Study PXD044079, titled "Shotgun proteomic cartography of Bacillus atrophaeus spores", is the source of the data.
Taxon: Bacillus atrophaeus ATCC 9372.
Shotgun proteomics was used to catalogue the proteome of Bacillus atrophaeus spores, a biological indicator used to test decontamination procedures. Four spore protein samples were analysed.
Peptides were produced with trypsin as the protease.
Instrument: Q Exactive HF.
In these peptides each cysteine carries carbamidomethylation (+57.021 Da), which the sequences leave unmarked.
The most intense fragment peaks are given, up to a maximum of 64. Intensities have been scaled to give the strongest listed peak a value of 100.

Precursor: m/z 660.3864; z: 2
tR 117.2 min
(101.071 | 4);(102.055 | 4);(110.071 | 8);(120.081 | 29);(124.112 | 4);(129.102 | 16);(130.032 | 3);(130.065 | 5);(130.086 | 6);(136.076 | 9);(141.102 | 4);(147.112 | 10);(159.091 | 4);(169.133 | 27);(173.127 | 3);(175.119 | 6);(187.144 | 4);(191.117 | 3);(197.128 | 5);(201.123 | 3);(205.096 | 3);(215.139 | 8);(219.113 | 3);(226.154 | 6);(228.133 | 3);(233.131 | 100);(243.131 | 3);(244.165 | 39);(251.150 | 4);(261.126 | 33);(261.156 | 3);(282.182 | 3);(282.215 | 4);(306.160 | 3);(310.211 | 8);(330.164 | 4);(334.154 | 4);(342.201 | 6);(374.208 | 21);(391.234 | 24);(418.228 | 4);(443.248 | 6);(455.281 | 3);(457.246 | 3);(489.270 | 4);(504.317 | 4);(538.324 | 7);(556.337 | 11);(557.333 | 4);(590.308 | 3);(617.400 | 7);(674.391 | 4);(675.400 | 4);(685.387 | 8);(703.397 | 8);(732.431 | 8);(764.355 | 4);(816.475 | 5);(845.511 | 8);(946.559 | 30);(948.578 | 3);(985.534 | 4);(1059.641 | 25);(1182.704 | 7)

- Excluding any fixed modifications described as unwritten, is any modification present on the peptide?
  Yes - oxidation on M1.

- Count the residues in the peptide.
  The peptide has 11 residues.

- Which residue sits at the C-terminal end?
  Lysine [K].

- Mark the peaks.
  y1 +K = 147.11; y2 +P = 244.17; y3 +F = 391.23; y4 +L = 504.32; y5 +L = 617.40; y6 +D = 732.43; y7 +L = 845.51; y8 +T = 946.56; y9 +I = 1059.64; b2 +M[Oxidation]I = 261.13; b3 +I = 374.21; y1-H2O = 129.10; y1-NH3 = 130.09; y2-H2O = 226.15; b2-CH4SO = 197.13; b3-CH4SO = 310.21; b4-H2O = 457.25; a2 = 233.13; IT-CO internal = 187.14; IT internal = 215.14; TLD internal = 330.16; LDL internal = 342.20; ITLD internal = 443.25; DLLF internal = 489.27; Imm-F = 120.08

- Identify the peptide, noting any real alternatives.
  M[Oxidation]IITLDLLFPK
Confidence: almost certain

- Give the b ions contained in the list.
  b2 and b3.